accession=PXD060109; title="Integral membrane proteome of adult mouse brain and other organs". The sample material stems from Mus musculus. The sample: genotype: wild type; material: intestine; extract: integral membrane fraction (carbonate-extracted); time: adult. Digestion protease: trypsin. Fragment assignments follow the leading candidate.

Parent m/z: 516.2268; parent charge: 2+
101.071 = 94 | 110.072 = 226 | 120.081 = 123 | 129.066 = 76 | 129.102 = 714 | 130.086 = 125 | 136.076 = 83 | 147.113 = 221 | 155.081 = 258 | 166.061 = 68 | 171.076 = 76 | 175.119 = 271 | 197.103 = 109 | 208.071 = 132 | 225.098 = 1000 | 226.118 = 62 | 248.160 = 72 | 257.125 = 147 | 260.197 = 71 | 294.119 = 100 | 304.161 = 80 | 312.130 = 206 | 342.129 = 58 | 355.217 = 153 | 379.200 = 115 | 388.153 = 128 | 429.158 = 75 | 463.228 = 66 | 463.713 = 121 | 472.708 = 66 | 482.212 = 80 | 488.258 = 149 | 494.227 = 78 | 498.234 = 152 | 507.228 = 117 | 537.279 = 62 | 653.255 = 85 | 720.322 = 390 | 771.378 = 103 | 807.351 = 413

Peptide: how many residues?
The peptide is 9 residues long.

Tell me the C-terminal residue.
Lysine, i.e. K.

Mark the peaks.
  110.07 imm. H
  129.10 y(1)-H2O
  130.09 y(1)-NH3
  147.11 y(1)
  197.10 a(2)
  225.10 b(2)
  248.16 y(2)
  294.12 b(3)-H2O
  312.13 b(3)
  342.13 int PED
  379.20 y(3)
  429.16 int SPED
  472.71 y(8)++
  494.23 y(4)
  653.26 b(6)
  720.32 y(6)
  807.35 y(7)

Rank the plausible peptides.
1. SHSPEDMTK, 99%

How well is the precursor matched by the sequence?
Theoretical m/z 516.2268; mass error +0.1 ppm.